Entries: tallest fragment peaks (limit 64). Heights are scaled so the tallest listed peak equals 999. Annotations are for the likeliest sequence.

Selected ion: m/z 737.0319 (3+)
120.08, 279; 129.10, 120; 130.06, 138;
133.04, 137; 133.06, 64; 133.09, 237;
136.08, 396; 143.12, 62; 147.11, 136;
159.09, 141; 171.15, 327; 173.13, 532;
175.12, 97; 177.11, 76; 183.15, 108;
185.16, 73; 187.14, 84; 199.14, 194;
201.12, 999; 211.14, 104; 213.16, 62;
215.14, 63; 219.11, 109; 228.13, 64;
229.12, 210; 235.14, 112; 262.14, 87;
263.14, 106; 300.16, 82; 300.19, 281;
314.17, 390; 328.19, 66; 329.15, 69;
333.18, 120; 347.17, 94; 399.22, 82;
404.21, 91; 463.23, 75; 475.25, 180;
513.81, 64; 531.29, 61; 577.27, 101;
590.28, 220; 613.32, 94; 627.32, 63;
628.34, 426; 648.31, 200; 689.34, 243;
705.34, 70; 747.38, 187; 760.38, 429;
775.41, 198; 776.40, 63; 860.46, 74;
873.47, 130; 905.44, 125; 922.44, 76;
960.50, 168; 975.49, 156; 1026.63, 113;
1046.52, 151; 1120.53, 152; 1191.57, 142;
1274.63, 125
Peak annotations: 147.11 -> y1 +K, 262.14 -> y2 +D, 333.18 -> y3 +A, 404.21 -> y4 +A, 475.25 -> y5 +A, 590.28 -> y6 +D, 689.34 -> y7 +V, 760.38 -> y8 +A, 873.47 -> y9 +L, 960.50 -> y10 +S, 1120.53 -> y11 +C[Carbamidomethyl], 1191.57 -> y12 +A, 201.12 -> b2 +SI, 300.19 -> b3 +V, 776.40 -> b9, 905.44 -> b10 +E, 129.10 -> y1-18, 173.13 -> a2, 185.16 -> internal IV-28, 213.16 -> internal IV, 235.14 -> internal VY-28, 263.14 -> internal VY, 314.17 -> internal AEI, 329.15 -> internal GAAE, 133.04 -> imm. C(cam), 136.08 -> imm. Y
Proposed sequence: SIVYGGGAAEIAC[Carbamidomethyl]SLAVDAAADK (prob. 0.99)
Modifications: carbamidomethylation on C13; Elemental formula: C94H153N25O34S; Calculated mass: 2208.0732 Da; Intensity explained: 53%; Cleavages seen: 16 of 22; Order taken from the database: S1-I2, Y4-A9

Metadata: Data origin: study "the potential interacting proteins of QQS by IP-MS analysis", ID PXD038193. The biological material was derived from Arabidopsis thaliana. Sample conditions: material: anthers; time: flower stage 12-15; genotype: QQS overexpression (35S:QQS-Flag); extract: anti-FLAG immunoprecipitation. Protein digestion was performed with trypsin. Measured on LTQ (HCD).